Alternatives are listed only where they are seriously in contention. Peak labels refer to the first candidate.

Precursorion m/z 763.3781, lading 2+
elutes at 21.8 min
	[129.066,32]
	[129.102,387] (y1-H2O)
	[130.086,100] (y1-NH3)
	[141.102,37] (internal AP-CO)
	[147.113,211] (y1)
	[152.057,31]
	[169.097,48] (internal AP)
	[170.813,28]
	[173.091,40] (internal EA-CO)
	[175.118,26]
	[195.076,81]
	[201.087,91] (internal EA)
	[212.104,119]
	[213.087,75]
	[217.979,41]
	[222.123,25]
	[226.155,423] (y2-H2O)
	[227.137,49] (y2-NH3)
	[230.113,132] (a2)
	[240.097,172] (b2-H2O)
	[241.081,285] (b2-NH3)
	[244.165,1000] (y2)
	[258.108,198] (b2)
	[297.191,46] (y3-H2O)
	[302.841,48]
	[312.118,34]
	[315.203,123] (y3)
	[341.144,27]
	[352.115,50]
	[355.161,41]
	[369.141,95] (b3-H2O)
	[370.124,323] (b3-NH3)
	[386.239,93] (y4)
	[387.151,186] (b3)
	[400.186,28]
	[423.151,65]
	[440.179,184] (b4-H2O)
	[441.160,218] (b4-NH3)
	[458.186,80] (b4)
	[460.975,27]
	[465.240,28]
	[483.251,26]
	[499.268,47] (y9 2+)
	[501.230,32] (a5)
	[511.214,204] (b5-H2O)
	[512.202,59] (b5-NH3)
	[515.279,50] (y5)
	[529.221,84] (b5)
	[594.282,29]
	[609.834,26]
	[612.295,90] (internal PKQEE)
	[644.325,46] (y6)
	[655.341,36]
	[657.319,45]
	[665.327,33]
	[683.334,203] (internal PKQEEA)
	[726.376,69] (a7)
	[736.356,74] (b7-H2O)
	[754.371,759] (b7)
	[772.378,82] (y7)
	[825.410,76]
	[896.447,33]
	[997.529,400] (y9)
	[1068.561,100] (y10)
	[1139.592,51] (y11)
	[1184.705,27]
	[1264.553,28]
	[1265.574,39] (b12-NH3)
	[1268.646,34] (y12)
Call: QEEAAPKQEEAAPK
Reliability: 0.99
Elemental formula: C64H104N18O25; Share of listed intensity explained: 86%; Backbone bonds with an ion: 11 of 13; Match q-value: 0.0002; Residues the ladder does not order: Q1-E2, P6-K7

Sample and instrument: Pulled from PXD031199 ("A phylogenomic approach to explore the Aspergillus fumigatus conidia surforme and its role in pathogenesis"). The sample: material: conidial surface peptides (trypsin shaving); medium: potato dextrose agar. Digestion protease: trypsin. Analysis was carried out on Q Exactive HF.